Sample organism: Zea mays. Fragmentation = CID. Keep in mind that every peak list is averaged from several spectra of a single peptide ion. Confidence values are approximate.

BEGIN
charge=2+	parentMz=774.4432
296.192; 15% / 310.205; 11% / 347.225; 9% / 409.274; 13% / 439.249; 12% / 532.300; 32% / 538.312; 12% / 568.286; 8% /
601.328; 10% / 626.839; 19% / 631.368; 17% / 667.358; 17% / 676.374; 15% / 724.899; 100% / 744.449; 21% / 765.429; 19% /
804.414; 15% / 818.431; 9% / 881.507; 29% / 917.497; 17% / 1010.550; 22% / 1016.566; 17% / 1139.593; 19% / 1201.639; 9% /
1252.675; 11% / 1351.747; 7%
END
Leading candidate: VPVLEEHLVGQLSK (confidence 99%)
Mods: none
Chemical formula: C70H118N18O21
Calculated monoisotopic mass: 1546.8719 Da
Bond coverage: 10 of 13
Stretches of unproven order: G10-Q11, L12-K14
Assignments:
b3 296.192
internal PVL 310.205
y3 347.225
b4 409.274
internal PVLE 439.249
y5 532.300
b5 538.312
internal PVLEE 568.286
b11^2 601.328
y11^2 626.839
y6 631.368
b6 667.358
y12^2 676.374
y13^2 724.899
y7 744.449
p-H2O^2 765.429
b7 804.414
y8 881.507
b8 917.497
y9 1010.550
b9 1016.566
y10 1139.593
b11 1201.639
y11 1252.675
y12 1351.747